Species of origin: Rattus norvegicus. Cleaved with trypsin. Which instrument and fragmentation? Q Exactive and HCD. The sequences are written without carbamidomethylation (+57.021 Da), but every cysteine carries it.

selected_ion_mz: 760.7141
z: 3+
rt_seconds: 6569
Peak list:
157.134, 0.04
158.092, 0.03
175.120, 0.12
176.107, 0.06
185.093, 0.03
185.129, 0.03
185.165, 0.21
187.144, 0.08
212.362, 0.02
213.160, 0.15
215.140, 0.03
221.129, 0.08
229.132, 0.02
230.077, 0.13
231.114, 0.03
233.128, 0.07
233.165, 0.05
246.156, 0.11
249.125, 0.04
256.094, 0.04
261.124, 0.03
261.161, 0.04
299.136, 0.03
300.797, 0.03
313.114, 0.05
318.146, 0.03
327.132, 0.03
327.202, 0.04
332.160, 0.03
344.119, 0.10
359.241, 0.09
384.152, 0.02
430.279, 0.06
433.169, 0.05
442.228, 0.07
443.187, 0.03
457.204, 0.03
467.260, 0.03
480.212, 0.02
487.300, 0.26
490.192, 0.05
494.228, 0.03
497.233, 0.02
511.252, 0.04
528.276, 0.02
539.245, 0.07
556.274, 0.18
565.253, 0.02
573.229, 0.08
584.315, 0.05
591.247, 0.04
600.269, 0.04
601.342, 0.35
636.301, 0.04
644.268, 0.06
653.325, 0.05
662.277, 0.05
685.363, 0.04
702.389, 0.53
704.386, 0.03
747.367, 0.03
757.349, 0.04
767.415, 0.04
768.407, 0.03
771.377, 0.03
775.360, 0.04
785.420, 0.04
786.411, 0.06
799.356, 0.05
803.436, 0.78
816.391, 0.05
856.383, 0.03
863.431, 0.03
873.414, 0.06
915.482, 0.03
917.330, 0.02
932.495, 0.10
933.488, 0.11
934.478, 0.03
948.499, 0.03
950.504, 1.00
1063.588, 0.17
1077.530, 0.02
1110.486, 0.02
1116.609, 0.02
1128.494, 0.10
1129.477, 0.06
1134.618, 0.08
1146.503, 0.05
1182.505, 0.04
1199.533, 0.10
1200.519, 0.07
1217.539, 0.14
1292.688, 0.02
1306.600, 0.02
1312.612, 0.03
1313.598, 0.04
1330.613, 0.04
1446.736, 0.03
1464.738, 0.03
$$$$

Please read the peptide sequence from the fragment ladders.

The precursor sits at m/z 760.7141 with charge 3+, so the neutral mass is 2279.120 Da.

Reading the y ions from the C-terminus, with water plus a proton (19.018) as the start:
y1 175.120: +156.102 = R
y2 246.156: +71.036 = A
y3 359.241: +113.085 = L/I
y4 430.279: +71.038 = A
y5 487.300: +57.021 = G
y6 601.342: +114.042 = N
y7 702.389: +101.047 = T
y8 803.436: +101.047 = T
y9 950.504: +147.068 = F
y10 1063.588: +113.084 = L/I
y11 1134.618: +71.030 = A
y13 1292.688: +158.070 = a gap consistent with A + S, or G + T
y15 1464.738: +172.050 = a gap consistent with D + G
What is left from the last y ion to MH+: 815.39 = residues not identified by this step

From a start of one proton (1.007), the b ions read from the N-terminal end:
b2 213.160: +212.153 = a gap consistent with L/I + V
b3 327.202: +114.042 = N
b4 442.228: +115.026 = D
b5 556.274: +114.046 = N
b6 653.325: +97.051 = P
b7 816.391: +163.066 = Y
b8 873.414: +57.023 = G
b? 1146.503: +273.089 = residues not identified by this step
b? 1217.539: +71.036 = A
b? 1330.613: +113.074 = L/I

Joining the ladders at b 873.414 and y 1292.688: 115.03 = a gap consistent with D

Combined: [gap 212.153]NDNPYG[gap 115.03][gap 158.070]ALFTTNGALAR. These steps give only the mass of each gap. L is written for L/I.

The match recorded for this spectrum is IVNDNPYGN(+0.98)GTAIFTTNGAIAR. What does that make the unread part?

- IV: calculated 212.152, observed 212.153
- N(+0.98): calculated 115.027, observed 115.03
- GT: calculated 158.069, observed 158.070
Its calculated mass is 2279.118 Da, and the precursor gives 2279.120.

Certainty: very likely
Peak annotations:
* 157.134 = internal AI-CO
* 158.092 = y1-NH3
* 175.120 = y1
* 185.129 = internal AI
* 185.165 = a2
* 213.160 = b2
* 221.129 = internal FT-CO
* 229.132 = y2-NH3
* 230.077 = internal ND
* 231.114 = internal FT-H2O
* 233.128 = internal PY-CO
* 233.165 = internal IF-CO
* 246.156 = y2
* 249.125 = internal FT
* 261.124 = internal PY
* 261.161 = internal IF
* 318.146 = internal PYG
* 327.132 = internal DNP
* 327.202 = b3
* 344.119 = internal NDN
* 359.241 = y3
* 430.279 = y4
* 433.169 = internal PYGN(+0.98)
* 442.228 = b4
* 443.187 = internal VNDN
* 487.300 = y5
* 490.192 = internal DNPY
* 528.276 = a5
* 539.245 = b5-NH3
* 556.274 = b5
* 584.315 = y6-NH3
* 601.342 = y6
* 636.301 = b6-NH3
* 653.325 = b6
* 685.363 = y7-NH3
* 702.389 = y7
* 785.420 = y8-H2O
* 786.411 = y8-NH3
* 799.356 = b7-NH3
* 803.436 = y8
* 816.391 = b7
* 856.383 = b8-NH3
* 873.414 = b8
* 932.495 = y9-H2O
* 933.488 = y9-NH3
* 950.504 = y9
* 1063.588 = y10
* 1116.609 = y11-H2O
* 1128.494 = b11-H2O
* 1129.477 = b11-NH3
* 1134.618 = y11
* 1146.503 = b11
* 1199.533 = b12-H2O
* 1200.519 = b12-NH3
* 1217.539 = b12
* 1292.688 = y13
* 1312.612 = b13-H2O
* 1313.598 = b13-NH3
* 1330.613 = b13
* 1446.736 = y15-H2O
* 1464.738 = y15